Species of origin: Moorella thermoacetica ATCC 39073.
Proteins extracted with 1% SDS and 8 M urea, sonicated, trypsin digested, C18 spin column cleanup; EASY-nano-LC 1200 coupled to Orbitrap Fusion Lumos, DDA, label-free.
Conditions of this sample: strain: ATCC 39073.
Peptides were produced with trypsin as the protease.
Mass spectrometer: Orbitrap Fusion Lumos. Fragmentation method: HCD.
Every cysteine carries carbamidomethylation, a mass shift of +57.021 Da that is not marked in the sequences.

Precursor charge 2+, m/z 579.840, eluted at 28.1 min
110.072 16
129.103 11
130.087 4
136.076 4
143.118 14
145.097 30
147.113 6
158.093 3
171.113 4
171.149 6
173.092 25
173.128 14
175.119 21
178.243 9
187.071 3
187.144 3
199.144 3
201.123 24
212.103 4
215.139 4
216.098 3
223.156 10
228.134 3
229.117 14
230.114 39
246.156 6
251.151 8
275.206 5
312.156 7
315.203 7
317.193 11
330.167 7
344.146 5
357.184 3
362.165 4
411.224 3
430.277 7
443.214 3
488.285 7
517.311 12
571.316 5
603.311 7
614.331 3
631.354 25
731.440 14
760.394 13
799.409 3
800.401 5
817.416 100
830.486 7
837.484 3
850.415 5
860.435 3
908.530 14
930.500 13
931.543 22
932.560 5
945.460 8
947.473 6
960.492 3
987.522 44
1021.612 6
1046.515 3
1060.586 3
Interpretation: HLAELHLVAR - 90%
PTMs: none; Molecular formula: C52H87N17O13; Share of listed intensity explained: 13%; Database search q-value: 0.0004; Order not shown by the fragments: E4-V8
Fragment matches:
y1 175.119
H immonium 110.072
y8 908.530
a2 223.156
b2 251.151
y9 1021.612
y2 246.156
y7 837.484
y1-NH3 158.093